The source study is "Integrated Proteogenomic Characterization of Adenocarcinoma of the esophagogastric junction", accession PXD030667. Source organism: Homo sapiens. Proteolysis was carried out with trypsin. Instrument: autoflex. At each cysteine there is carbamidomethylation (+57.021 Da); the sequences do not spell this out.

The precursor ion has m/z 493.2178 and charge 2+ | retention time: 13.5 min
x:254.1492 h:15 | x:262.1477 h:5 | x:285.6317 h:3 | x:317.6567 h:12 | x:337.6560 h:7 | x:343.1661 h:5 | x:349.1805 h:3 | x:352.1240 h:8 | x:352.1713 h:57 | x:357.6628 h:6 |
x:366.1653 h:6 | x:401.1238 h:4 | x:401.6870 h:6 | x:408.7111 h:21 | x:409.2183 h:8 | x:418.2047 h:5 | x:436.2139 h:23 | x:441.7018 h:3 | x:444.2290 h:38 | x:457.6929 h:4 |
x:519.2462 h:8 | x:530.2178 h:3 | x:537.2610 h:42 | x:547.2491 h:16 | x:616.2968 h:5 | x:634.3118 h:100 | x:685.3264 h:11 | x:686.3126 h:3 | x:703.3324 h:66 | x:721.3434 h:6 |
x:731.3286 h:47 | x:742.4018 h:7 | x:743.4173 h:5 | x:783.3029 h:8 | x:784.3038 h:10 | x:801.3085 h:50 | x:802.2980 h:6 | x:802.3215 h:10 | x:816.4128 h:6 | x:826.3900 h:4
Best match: AIS(+79.97)PTSSSR, probability 99%
PTMs: phosphorylation on S3 | Calculated monoisotopic mass: 984.4277 Da | Precursor mass error: -6.8 ppm | Matched intensity: 73% | Bond coverage: 7 of 8 | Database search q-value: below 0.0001 | Organism: Homo sapiens | Observed mass: 984.421 Da
Interpreted peaks: b3-H3PO4 (254.1492), y2 (262.1477), y6^2 (317.6567), y3 (349.1805), b3 (352.1240), y7-H3PO4^2 (352.1713), y8-H3PO4^2 (408.7111), y4-H2O (418.2047), y4 (436.2139), p-H3PO4^2 (444.2290), y8^2 (457.6929), y5-H2O (519.2462), y5 (537.2610), y6-H2O (616.2968), y6 (634.3118), y7-H3PO4 (703.3324), y7-H2O (783.3029), y7 (801.3085), y8-H3PO4 (816.4128)